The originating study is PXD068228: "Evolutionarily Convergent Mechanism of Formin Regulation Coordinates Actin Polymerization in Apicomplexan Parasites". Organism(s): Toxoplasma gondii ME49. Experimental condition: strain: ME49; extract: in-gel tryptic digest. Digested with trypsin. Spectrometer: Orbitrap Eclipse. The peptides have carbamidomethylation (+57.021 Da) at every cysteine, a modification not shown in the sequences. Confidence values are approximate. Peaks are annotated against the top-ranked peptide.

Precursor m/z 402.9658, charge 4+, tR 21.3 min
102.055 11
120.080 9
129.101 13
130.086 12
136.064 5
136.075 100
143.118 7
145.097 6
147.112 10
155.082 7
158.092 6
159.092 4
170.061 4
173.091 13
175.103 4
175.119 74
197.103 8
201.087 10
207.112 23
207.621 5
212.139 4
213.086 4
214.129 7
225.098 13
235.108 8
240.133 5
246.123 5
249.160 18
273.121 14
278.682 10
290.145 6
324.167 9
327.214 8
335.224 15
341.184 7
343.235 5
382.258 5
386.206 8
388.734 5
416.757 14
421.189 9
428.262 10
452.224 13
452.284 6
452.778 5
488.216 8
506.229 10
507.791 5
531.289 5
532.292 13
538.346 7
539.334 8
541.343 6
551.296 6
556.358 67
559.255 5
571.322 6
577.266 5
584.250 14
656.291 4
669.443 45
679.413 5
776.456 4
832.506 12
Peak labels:
y1+: 147.112
y3+: 343.235
y5+: 556.358
y5++: 278.682
y6+: 669.443
y6++: 335.224
y7+: 832.506
y7++: 416.757
b4+: 506.229
b5+: 577.266
y1-H2O+: 129.101
y1-NH3+: 130.086
y5-NH3+: 539.334
y9-H2O++: 507.791
b2-CH4SO+: 212.139
b3-CH4SO+: 341.184
b4-H2O+: 488.216
b5-H2O+: 559.255
internal TA-CO: 145.097
internal TA-H2O: 155.082
internal TA: 173.091
internal AE: 201.087
internal AY-CO: 207.112
internal GR: 214.129
internal AY: 235.108
internal IGR: 327.214
immonium E: 102.055
immonium Y: 136.075
Proposed sequence: M[Oxidation]KETAEAYIGRPVK - 99%
Modifications: oxidation on M1
Precursor error: -0.0 ppm
Intensity explained: 57%
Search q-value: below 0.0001
Source protein: Heat shock protein (TGME49_251780, A0A125YYP6)
Protein positions: 228-241
Species: Toxoplasma gondii
Residues whose order the peaks leave open: M1-T4, E6-A7, G10-R11, P12-V13
Probable second peptide in the scan: SHVQVAYMDR, 3+, precursor 402.53. Ions: y1+ 175.119, b2+ 225.098, y2+ 290.145, b3+ 324.167, y3+ 421.189, b4+ 452.224, b5+ 551.296, y4+ 584.250